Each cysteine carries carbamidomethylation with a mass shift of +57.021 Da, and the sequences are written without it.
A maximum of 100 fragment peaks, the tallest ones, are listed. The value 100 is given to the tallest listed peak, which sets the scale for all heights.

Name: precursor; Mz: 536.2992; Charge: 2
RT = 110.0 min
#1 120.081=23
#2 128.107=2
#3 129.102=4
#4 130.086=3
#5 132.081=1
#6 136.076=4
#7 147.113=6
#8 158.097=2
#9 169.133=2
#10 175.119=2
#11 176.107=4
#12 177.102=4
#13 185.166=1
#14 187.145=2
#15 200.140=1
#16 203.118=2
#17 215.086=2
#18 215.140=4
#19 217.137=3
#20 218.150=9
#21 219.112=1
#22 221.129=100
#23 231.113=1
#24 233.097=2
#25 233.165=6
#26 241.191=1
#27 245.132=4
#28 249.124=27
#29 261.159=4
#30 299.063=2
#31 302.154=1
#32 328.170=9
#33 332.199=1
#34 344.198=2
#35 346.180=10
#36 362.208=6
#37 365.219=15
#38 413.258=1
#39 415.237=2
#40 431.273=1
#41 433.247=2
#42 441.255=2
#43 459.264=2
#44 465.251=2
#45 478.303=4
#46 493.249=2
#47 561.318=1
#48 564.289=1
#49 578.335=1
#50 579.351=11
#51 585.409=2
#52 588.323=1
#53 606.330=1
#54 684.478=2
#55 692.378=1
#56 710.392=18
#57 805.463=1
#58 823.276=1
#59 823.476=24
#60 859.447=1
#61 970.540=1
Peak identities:
120.081 → immonium F
129.102 → y1-H2O
130.086 → y1-NH3
147.113 → y1
187.145 → TL-CO internal
200.140 → y2-H2O
215.086 → MT-H2O internal
215.140 → TL internal
217.137 → LM-CO internal
218.150 → y2
219.112 → FA internal
221.129 → a2
231.113 → b2-H2O
233.097 → MT internal
233.165 → FL-CO internal
245.132 → LM internal
249.124 → b2
261.159 → FL internal
328.170 → LMT-H2O internal
332.199 → LFA internal
344.198 → b3-H2O
346.180 → LMT internal
362.208 → b3
365.219 → y3
433.247 → TLFA internal
459.264 → LMTL internal
465.251 → a4
478.303 → y4
493.249 → b4
579.351 → y5
692.378 → y6-H2O
710.392 → y6
805.463 → y7-H2O
823.476 → y7
970.540 → y8
Match: TFLMTLFAK
Certainty: 0.99
PTMs: none; Chemical formula: C52H82N10O12S; Calculated mass: 1070.5834 Da; Matched intensity: 87%; Bond coverage: 8 of 8; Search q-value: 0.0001; Protein's organism: Bombyx mori; Observed mass: 1070.584 Da; Order not shown by the fragments: none

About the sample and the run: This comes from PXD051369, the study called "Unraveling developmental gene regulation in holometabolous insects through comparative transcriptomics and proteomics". Species: Bombyx mori. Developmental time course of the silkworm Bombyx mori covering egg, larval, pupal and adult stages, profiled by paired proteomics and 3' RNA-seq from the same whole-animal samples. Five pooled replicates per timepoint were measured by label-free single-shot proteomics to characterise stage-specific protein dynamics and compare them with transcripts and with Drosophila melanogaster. Conditions of this sample: material: whole animal; time: egg, freshly laid (white); stage: egg. Proteins were proteolysed with trypsin. The mass spectrometer used was Orbitrap Exploris 480, with HCD as the fragmentation method.